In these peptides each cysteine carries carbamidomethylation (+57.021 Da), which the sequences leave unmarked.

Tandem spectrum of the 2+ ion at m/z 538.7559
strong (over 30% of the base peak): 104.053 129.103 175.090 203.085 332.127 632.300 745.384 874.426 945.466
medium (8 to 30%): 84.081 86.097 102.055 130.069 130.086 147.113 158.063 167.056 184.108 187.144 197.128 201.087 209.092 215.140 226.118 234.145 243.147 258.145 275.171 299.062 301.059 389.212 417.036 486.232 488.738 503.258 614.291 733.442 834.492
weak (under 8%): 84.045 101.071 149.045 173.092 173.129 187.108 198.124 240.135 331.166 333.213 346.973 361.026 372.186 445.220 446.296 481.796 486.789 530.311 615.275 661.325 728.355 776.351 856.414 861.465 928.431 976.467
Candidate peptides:
- MAELENNQK	high, 99%
PTMs: none
Elemental formula: C43H73N13O17S
Theoretical neutral mass: 1075.4968 Da
Precursor mass error: +0.4 ppm
Matched intensity: 68%
Cleavages seen: 8 of 8
Observed mass: 1075.497 Da
Peaks accounted for: 147.113 (y1) | 275.171 (y2) | 389.212 (y3) | 503.258 (y4) | 632.300 (y5) | 745.384 (y6) | 874.426 (y7) | 945.466 (y8) | 203.085 (b2) | 332.127 (b3) | 129.103 (y1-H2O) | 130.086 (y1-NH3) | 258.145 (y2-NH3) | 372.186 (y3-NH3) | 486.232 (y4-NH3) | 614.291 (y5-H2O) | 615.275 (y5-NH3) | 728.355 (y6-NH3) | 856.414 (y7-H2O) | 928.431 (y8-NH3) | 175.090 (a2) | 173.092 (int(AE-CO)) | 201.087 (int(AE)) | 84.045 (immonium E-H2O) | 84.081 (immonium K-NH3) | 86.097 (immonium L/I) | 101.071 (immonium Q) | 102.055 (immonium E) | 104.053 (immonium M)
Likely co-fragmented peptide: NKTSTVIVSK (2+), giving 234.145 (y2) | 243.147 (b2) | 333.213 (y3) | 446.296 (y4) | 733.442 (y7) | 834.492 (y8)

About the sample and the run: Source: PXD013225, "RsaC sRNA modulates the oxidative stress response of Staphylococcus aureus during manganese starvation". Organism(s): Staphylococcus aureus. Conditions of this sample: material: cytoplasmic proteins; method: label-free nanoLC-MS/MS. For digestion, trypsin was used.